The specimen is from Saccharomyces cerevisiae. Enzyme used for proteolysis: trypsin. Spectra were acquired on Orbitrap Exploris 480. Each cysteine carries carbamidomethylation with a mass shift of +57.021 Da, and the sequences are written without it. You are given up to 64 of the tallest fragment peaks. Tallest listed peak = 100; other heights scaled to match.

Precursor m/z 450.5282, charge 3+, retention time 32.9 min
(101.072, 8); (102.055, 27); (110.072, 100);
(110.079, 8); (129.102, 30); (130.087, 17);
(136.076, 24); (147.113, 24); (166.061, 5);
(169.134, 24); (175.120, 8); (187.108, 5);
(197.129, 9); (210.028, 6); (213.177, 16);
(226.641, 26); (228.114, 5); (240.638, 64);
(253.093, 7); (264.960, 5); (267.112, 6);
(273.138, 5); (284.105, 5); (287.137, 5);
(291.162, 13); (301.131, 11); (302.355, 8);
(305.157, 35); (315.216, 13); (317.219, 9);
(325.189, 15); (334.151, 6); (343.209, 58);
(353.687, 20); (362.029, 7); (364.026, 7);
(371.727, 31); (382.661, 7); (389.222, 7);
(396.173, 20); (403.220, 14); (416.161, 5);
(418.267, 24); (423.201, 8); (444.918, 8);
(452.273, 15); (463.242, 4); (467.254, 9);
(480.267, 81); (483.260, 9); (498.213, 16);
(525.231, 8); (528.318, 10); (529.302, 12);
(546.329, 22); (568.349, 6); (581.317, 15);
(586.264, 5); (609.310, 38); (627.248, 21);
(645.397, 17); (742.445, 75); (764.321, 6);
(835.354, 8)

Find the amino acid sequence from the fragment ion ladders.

Precursor record: m/z 450.5282 | charge 3+ | neutral mass 1348.563 Da.

y ladder, read from the C-terminal end, beginning with water plus a proton (19.018):
y1 175.120: +156.102 = R
y3 498.213: +323.093 = possibly C(+57.02) + Y
y4 627.248: +129.035 = E
y5 764.321: +137.073 = H
y6 835.354: +71.033 = A
The last y ion falls 514.22 short of MH+, which corresponds to a stretch of undetermined residues

b ladder (N-terminus first), start = proton (1.007):
b2 301.131: +300.124 = possibly H + Y, or N + W
b3 416.161: +115.030 = D
b5 586.264: +170.103 = possibly A + V, or G + L/I

Across the two ladders, b 416.161 to the complement of y 835.354: 99.06 = V

Result: <300.124>DVAHE<323.093>R, incomplete where a mass is shown.

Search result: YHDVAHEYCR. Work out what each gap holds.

The gap of 300.124 is YH, calculated 300.122.
The gap of 323.093 is YC(cam), calculated 323.094.
Total: 1348.562 Da calculated, 1348.563 Da from the precursor.

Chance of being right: 0.99
Identified fragments: 175.120 -> y1 | 498.213 -> y3 | 627.248 -> y4 | 764.321 -> y5 | 382.661 -> y5^2+ | 835.354 -> y6 | 525.231 -> y8^2+ | 396.173 -> y9^3+ | 301.131 -> b2 | 416.161 -> b3 | 586.264 -> b5 | 273.138 -> a2 | 102.055 -> Imm-E | 110.072 -> Imm-H | 136.076 -> Imm-Y
Likely co-fragmented peptide: RSVHEPVQTGLK (3+, m/z 450.92): 147.113 -> y1 | 317.219 -> y3 | 343.209 -> b3 | 418.267 -> y4 | 480.267 -> b4 | 546.329 -> y5 | 609.310 -> b5 | 645.397 -> y6 | 742.445 -> y7